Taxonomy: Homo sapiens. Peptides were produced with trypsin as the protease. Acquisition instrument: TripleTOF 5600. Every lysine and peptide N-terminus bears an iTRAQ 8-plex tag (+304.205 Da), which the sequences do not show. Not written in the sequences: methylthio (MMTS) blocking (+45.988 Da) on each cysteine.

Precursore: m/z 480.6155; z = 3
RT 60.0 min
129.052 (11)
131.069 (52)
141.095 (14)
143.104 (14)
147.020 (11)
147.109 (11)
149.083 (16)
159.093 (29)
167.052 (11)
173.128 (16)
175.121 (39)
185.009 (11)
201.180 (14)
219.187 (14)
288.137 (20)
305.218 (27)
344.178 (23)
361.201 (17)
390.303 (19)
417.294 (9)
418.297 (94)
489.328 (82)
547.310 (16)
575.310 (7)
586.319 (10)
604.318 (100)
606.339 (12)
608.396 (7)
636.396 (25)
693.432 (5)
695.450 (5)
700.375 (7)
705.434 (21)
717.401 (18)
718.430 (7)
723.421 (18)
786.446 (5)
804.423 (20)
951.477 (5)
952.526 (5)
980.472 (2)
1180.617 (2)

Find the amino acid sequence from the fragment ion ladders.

The precursor appears at m/z 480.6155 with charge 3+; its neutral mass is 1438.825 Da.

y ladder, starting at 19.018 for water plus a proton, read from the C-terminus:
y1 175.121: +156.103 = R
y2 361.201: +186.080 = W
y? 604.318: +243.117 = a gap that fits G + W, or R + S (order open)
y? 717.401: +113.083 = L/I
y? 804.423: +87.022 = S
The whole peptide (MH+) lies 635.41 above the last y ion, matching a gap (residues unknown)

b series, read from the N-terminus, starting from a proton (1.007):
b1 418.297: +417.290 = L/I with the terminal +304.21
b2 489.328: +71.031 = A
b3 636.396: +147.068 = F
b4 723.421: +87.025 = S

Partial sequence: LAFSL<243.117>WR. Mass does not tell L from I, so L stands for either.

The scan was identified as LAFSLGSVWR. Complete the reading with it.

The gap of 243.117 is GSV, calculated 243.122.
Whole peptide: calculated 1438.824 Da, measured 1438.825.

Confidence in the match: confident
Marked peaks:
ion	m/z
y1	175.121
y2	361.201
y5	604.318
y6	717.401
y7	804.423
b1	418.297
b2	489.328
b3	636.396
b4	723.421
y2-NH3	344.178
y5-H2O	586.319
y6-NH3	700.375
b4-H2O	705.434
a1	390.303
a3	608.396
W immonium	159.093